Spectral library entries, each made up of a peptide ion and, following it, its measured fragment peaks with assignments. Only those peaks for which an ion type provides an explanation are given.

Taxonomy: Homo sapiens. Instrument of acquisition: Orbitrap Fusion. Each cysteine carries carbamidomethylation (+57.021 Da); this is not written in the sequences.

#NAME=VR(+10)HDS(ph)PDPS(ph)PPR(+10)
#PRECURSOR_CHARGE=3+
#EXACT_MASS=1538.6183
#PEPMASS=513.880
185.0920 3 [int PD-CO]
185.1270 11 [y1]
202.1259 2 [b3++]
213.0869 10 [int PD]
249.1582 9 [b2-NH3]
253.0929 3 [int HD]
259.6390 4 [b4++]
265.0587 6 [int S(ph)P]
266.1850 6 [b2]
273.1573 4 [y5-H3PO4++]
294.1502 30 [b5-H3PO4++]
322.1461 34 [y5++]
342.6787 6 [b6-H3PO4++]
343.1384 6 [b5++]
361.2209 6 [y3-H2O]
379.2336 40 [y3]
400.1905 41 [b7-H3PO4++]
403.2443 7 [b3]
448.2521 8 [y4-H3PO4]
449.1796 18 [b7++]
481.2206 3 [prec-H3PO4+++]
518.2716 11 [b4]
545.3075 100 [y5-H3PO4]
587.2937 34 [b5-H3PO4]
643.2883 9 [y5]
660.3320 4 [y6-H3PO4]
757.3859 3 [y7-H3PO4]
799.3738 26 [b7-H3PO4]
897.3482 6 [b7]
Confidence: very strong, 99%